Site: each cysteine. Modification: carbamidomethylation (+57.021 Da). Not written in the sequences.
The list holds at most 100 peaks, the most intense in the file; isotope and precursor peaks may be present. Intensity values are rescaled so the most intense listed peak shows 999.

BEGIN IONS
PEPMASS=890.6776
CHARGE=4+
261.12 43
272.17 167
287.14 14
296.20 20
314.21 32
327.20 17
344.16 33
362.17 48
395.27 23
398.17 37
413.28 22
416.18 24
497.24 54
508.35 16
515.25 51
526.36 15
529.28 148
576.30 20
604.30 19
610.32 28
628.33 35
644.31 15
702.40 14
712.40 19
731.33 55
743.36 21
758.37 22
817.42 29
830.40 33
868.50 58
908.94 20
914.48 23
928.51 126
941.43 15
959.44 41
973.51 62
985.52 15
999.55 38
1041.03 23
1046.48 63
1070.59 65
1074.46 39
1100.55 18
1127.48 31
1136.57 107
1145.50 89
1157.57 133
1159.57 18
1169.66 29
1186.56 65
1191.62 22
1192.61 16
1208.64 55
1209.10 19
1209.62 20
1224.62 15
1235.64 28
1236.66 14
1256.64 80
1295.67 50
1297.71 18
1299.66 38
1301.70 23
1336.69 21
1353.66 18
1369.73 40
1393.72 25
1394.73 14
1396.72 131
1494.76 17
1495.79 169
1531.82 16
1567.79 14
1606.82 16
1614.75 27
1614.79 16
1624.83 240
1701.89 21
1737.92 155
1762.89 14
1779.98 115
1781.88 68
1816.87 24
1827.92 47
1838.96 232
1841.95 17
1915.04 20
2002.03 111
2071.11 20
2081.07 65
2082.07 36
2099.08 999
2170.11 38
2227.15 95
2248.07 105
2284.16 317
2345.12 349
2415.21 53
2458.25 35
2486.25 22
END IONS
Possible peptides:
- EASQVLDDTDAMGGAPYTLEVTSPGADRPLTEPR	almost certain
Mods: none
Molecular formula: C150H239N41O57S
Share of listed intensity explained: 59%
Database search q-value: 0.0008
Source protein: Ribosome maturation factor RimP (rimP, A0ABY3YY23)
Protein positions: 59-92
Taxon: Streptomyces rimosus
Neutral mass: 3558.681 Da
Order not fixed by the main ion series: E1-Q4, D8-T9, P24-D27, P29-E32, P33-R34
Fragment assignments: 2099.08 y19, 2284.16 y22, 1624.83 y15, 1838.96 y17, 1495.79 y14, 272.17 y2, 1737.92 y16, 1396.72 y13, 2002.03 y18, 2227.15 y21, 1145.50 b11, 2081.07 y19-H2O, 868.50 y7, 1208.64 y11, 497.24 b5-H2O, 2415.21 y23, 515.25 b5, 1295.67 y12, 362.17 PYT internal, 261.12 PY internal, 959.44 b9, 1074.46 b10, 2170.11 y20, 398.17 b4-H2O, 2082.07 y19-H2O isotope, 628.33 b6, 344.16 PYT-H2O internal, 1127.48 b11-H2O, 610.32 b6-H2O, 416.18 b4, 1041.03 y19-H2O 2+, 1191.62 y11-NH3, 2486.25 y24, 743.36 b7, 604.30 PYTLE internal, 712.40 y6, 1606.82 y15-H2O, 287.14 ASQ internal

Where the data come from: Organism(s): Streptomyces rimosus subsp. rimosus. Sample details: material: cells. Proteolysis: trypsin. Instrument = Q Exactive HF. Peaks come from MaxQuant's processed lists, in which most multiply charged fragments are given as 1+.